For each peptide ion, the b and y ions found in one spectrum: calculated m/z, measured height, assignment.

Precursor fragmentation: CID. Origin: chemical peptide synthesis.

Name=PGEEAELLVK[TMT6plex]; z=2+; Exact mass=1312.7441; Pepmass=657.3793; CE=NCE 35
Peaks
1) 284.124[10.0] <b3>
2) 376.276[79.0] <y1>
3) 413.167[17.0] <b4>
4) 475.344[100.0] <y2>
5) 484.204[12.0] <b5>
6) 580.342[1.0] <y8++>
7) 588.428[71.0] <y3>
8) 613.246[24.0] <b6>
9) 701.512[42.0] <y4>
10) 726.330[34.0] <b7>
11) 830.555[23.0] <y5>
12) 839.415[45.0] <b8>
13) 901.592[14.0] <y6>
14) 938.483[30.0] <b9>
15) 1030.635[4.0] <y7>
16) 1159.677[3.0] <y8>
//

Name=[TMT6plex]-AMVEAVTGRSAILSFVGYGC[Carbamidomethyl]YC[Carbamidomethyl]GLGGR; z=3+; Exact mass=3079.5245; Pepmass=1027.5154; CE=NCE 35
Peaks
1) 289.162[1.2] <y3>
2) 301.207[7.5] <b1>
3) 402.246[2.5] <y4>
4) 432.248[20.0] <b2>
5) 459.267[7.5] <y5>
6) 471.700[2.5] <y8++>
7) 500.210[1.2] <y9++>
8) 531.316[22.5] <b3>
9) 572.821[16.2] <b9++>
10) 581.742[5.0] <y10++>
11) 610.253[1.2] <y11++>
12) 616.337[6.2] <b10++>
13) 619.298[10.0] <y6>
14) 651.856[18.8] <b11++>
15) 659.787[5.0] <y12++>
16) 660.359[42.5] <b4>
17) 708.398[35.0] <b12++>
18) 731.396[31.2] <b5>
19) 733.321[6.2] <y13++>
20) 764.940[43.8] <b13++>
21) 776.837[2.5] <y14++>
22) 782.361[15.0] <y7>
23) 808.456[58.7] <b14++>
24) 830.464[41.3] <b6>
25) 833.379[2.5] <y15++>
26) 881.990[46.2] <b15++>
27) 889.921[3.8] <y16++>
28) 925.440[10.0] <y17++>
29) 931.512[96.2] <b7>
30) 942.392[22.5] <y8>
31) 960.035[42.5] <b17++>
32) 968.956[6.2] <y18++>
33) 988.534[15.0] <b8>
34) 999.414[82.5] <y9>
35) 1041.566[20.0] <b18++>
36) 1047.006[3.8] <y19++>
37) 1070.077[11.2] <b19++>
38) 1075.517[15.0] <y20++>
39) 1126.041[25.0] <y21++>
40) 1144.635[5.0] <b9>
41) 1150.092[16.2] <b20++>
42) 1162.477[25.0] <y10>
43) 1175.575[21.3] <y22++>
44) 1211.094[100.0] <y23++>
45) 1219.498[96.2] <y11>
46) 1231.667[11.2] <b10>
47) 1275.615[48.8] <y24++>
48) 1302.704[8.8] <b11>
49) 1311.639[8.8] <b22++>
50) 1318.567[41.3] <y12>
51) 1325.149[53.8] <y25++>
52) 1340.150[10.0] <b23++>
53) 1390.669[66.3] <y26++>
54) 1396.692[15.0] <b24++>
55) 1415.788[10.0] <b12>
56) 1425.203[12.5] <b25++>
57) 1453.714[32.5] <b26++>
58) 1465.635[18.8] <y13>
59) 1528.872[7.5] <b13>
60) 1552.667[28.8] <y14>
61) 1615.904[3.8] <b14>
62) 1665.751[15.0] <y15>
63) 1762.972[5.0] <b15>
64) 1778.835[5.0] <y16>
65) 1849.872[3.8] <y17>
66) 1862.041[5.0] <b16>
67) 1919.062[2.5] <b17>
68) 1936.904[8.8] <y18>
//

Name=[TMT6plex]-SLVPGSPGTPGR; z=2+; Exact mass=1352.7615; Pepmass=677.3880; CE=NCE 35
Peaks
1) 317.202[13.0] <b1>
2) 329.193[4.0] <y3>
3) 413.214[1.0] <y9++>
4) 430.241[44.0] <y4>
5) 529.355[66.0] <b3>
6) 584.315[9.0] <y6>
7) 683.429[1.0] <b5>
8) 728.369[3.0] <y8>
9) 770.461[10.0] <b6>
10) 825.421[100.0] <y9>
11) 924.535[14.0] <b8>
12) 1025.583[7.0] <b9>
13) 1037.574[7.0] <y11>
14) 1179.657[2.0] <b11>
//

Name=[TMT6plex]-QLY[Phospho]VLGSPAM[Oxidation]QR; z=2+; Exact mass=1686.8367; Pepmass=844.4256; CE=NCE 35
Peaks
1) 358.229[6.0] <b1>
2) 450.213[2.0] <y3>
3) 471.313[3.0] <b2>
4) 618.303[13.0] <y5>
5) 705.335[4.0] <y6>
6) 714.343[4.0] <b3>
7) 762.356[10.0] <y7>
8) 813.411[100.0] <b4>
9) 875.440[5.0] <y8>
10) 926.495[14.0] <b5>
11) 974.509[3.0] <y9>
12) 983.516[5.0] <b6>
13) 1070.548[4.0] <b7>
14) 1167.601[3.0] <b8>
15) 1217.538[3.0] <y10>
16) 1238.638[4.0] <b9>
17) 1330.623[5.0] <y11>
18) 1385.674[2.0] <b10>
19) 1513.732[2.0] <b11>
//

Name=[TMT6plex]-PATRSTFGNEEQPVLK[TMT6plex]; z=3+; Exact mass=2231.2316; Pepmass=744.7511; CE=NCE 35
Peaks
1) 343.244[4.0] <y4++>
2) 376.276[17.0] <y1>
3) 398.260[5.0] <b2>
4) 489.360[25.0] <y2>
5) 495.782[2.0] <b7++>
6) 499.308[1.0] <b3>
7) 524.293[2.0] <b8++>
8) 581.314[11.0] <b9++>
9) 588.428[10.0] <y3>
10) 645.836[30.0] <b10++>
11) 655.409[1.0] <b4>
12) 685.481[87.0] <y4>
13) 695.382[1.0] <y10++>
14) 710.357[58.0] <b11++>
15) 774.386[100.0] <b12++>
16) 813.540[8.0] <y5>
17) 822.913[9.0] <b13++>
18) 843.489[1.0] <b6>
19) 867.473[1.0] <y13++>
20) 872.447[8.0] <b14++>
21) 917.997[3.0] <y14++>
22) 928.989[12.0] <b15++>
23) 942.582[7.0] <y6>
24) 953.515[3.0] <y15++>
25) 990.557[2.0] <b7>
26) 1047.578[1.0] <b8>
27) 1071.625[1.0] <y7>
28) 1161.621[2.0] <b9>
29) 1290.664[3.0] <b10>
30) 1389.758[1.0] <y10>
31) 1419.707[6.0] <b11>
32) 1547.765[6.0] <b12>
//

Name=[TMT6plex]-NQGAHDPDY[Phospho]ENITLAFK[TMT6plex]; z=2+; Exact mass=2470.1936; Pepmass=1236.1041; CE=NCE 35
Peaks
1) 376.276[9.0] <y1>
2) 472.272[3.0] <b2>
3) 523.344[9.0] <y2>
4) 529.293[3.0] <b3>
5) 582.845[2.0] <y8++>
6) 594.381[12.0] <y3>
7) 600.330[8.0] <b4>
8) 704.360[1.0] <y9++>
9) 707.465[6.0] <y4>
10) 718.788[1.0] <b10++>
11) 737.389[11.0] <b5>
12) 761.873[2.0] <y10++>
13) 775.809[3.0] <b11++>
14) 808.513[10.0] <y5>
15) 810.400[2.0] <y11++>
16) 832.351[6.0] <b12++>
17) 852.416[100.0] <b6>
18) 867.913[2.0] <y12++>
19) 882.875[2.0] <b13++>
20) 921.597[5.0] <y6>
21) 936.443[2.0] <y13++>
22) 939.417[2.0] <b14++>
23) 949.469[5.0] <b7>
24) 971.961[2.0] <y14++>
25) 974.936[5.0] <b15++>
26) 1000.472[3.0] <y15++>
27) 1035.640[9.0] <y7>
28) 1048.470[6.0] <b16++>
29) 1064.496[24.0] <b8>
30) 1164.683[18.0] <y8>
31) 1307.526[3.0] <b9>
32) 1407.712[19.0] <y9>
33) 1436.568[4.0] <b10>
34) 1522.739[11.0] <y10>
35) 1550.611[2.0] <b11>
36) 1619.792[58.0] <y11>
37) 1663.695[6.0] <b12>
38) 1734.819[5.0] <y12>
39) 1871.878[3.0] <y13>
40) 1877.827[3.0] <b14>
41) 1948.864[4.0] <b15>
42) 1999.936[2.0] <y15>
//

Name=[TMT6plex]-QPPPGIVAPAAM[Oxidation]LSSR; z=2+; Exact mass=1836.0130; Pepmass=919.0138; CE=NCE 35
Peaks
1) 358.229[30.4] <b1>
2) 455.282[2.9] <b2>
3) 462.267[1.4] <y4>
4) 643.350[2.9] <y13++>
5) 691.877[15.9] <y14++>
6) 740.403[100.0] <y15++>
7) 819.493[1.4] <b6>
8) 848.429[7.2] <y8>
9) 989.598[2.9] <b8>
10) 1018.535[4.3] <y10>
11) 1285.693[5.8] <y13>
12) 1382.746[5.8] <y14>
13) 1479.799[47.8] <y15>
//